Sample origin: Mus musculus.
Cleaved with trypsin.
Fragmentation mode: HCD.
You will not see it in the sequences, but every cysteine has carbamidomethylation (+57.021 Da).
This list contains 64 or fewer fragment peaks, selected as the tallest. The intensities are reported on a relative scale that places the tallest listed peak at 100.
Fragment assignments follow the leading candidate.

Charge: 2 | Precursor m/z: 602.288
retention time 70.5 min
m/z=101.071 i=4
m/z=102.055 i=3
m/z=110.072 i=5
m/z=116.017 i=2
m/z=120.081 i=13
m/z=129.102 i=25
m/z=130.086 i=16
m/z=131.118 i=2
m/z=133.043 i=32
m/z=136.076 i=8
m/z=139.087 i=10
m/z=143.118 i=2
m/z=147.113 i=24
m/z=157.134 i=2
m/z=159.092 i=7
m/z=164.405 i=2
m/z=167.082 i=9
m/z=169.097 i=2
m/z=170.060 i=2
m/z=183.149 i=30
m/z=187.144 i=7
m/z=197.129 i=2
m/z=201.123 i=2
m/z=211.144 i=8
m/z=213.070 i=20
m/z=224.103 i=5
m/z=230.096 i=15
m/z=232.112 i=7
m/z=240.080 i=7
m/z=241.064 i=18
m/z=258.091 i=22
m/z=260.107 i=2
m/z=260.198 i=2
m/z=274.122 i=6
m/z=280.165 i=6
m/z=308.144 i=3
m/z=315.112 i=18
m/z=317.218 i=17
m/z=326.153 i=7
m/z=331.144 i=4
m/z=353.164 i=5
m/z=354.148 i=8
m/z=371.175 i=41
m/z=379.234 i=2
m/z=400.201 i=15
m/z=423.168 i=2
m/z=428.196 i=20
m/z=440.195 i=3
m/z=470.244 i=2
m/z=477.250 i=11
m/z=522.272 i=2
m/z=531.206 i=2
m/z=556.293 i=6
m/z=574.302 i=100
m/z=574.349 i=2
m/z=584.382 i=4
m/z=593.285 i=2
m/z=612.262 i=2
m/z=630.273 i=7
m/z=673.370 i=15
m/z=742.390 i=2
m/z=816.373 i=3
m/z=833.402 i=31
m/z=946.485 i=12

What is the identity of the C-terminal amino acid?
K = lysine.

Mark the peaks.
y1 = 147.113, y2 = 260.198, y3 = 317.218, y4 = 477.250, y5 = 574.302, y6 = 673.370, y7 = 833.402, y8 = 946.485, y9 2+ = 522.272, b2 = 258.091, b3 = 371.175, b4 = 531.206, b5 = 630.273, y1-H2O = 129.102, y1-NH3 = 130.086, y7-NH3 = 816.373, b2-H2O = 240.080, b3-H2O = 353.164, b5-H2O = 612.262, a1 = 133.043, a2 = 230.096, precursor-H2O 2+ = 593.285, internal PI-CO = 183.149, internal VP = 197.129, internal PI = 211.144, internal CV-CO = 232.112, internal CV = 260.107, internal IC = 274.122, internal PCG = 315.112, internal CGL = 331.144, internal PCGL = 428.196, internal PICV = 470.244

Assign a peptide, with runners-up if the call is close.
CPICVPCGLK (confidence 99%)

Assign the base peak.
The ion at m/z 574.302 is y5, corresponding to the last 5 residues (PCGLK), charge 1+.

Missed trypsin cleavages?
Zero missed sites.

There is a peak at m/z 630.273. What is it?
The signal at m/z 630.273 is annotated b5: the first 5 residues (CPICV), charge 1+.

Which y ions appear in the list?
y1, y2, y3, y4, y5, y6, y7, y8 and y9.